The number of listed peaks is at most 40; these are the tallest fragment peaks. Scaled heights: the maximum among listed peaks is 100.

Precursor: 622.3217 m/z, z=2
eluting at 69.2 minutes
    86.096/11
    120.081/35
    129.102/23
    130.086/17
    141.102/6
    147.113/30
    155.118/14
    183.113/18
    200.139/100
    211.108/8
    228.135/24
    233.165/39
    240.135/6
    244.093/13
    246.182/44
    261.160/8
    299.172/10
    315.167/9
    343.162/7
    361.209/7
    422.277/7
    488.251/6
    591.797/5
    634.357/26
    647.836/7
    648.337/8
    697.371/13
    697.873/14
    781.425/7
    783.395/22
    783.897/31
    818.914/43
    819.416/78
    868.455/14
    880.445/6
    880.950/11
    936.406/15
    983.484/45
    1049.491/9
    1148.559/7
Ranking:
1) FLDSFPDFKK	0.99
Calculated mass: 1242.6285 Da; Precursor mass error: +0.3 ppm; Explained intensity: 34%; Backbone bonds with an ion: 6 of 9; Protein: Uncharacterized protein (KIW84_054176, A0A9D5AHZ8); Location: 134-143; Organism: Pisum sativum; Residues whose order the peaks leave open: F1-L2, P6-D7, F8-K9
Assigned peaks: immonium L/I (86.096) | immonium F (120.081) | y1-H2O+ (129.102) | y1-NH3+ (130.086) | y1+ (147.113) | a2+ (233.165) | b2+ (261.160) | y3+ (422.277) | int. PDFK (488.251) | y5+ (634.357) | y6+ (781.425) | y7+ (868.455) | y8+ (983.484)

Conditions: Derived from Lathyrus oleraceus. Sample conditions: material: chloroplast membrane fraction; extract: sucrose gradient membrane fraction, in-gel tryptic digest. Digestion enzyme: trypsin. The measurements were made on Orbitrap Eclipse.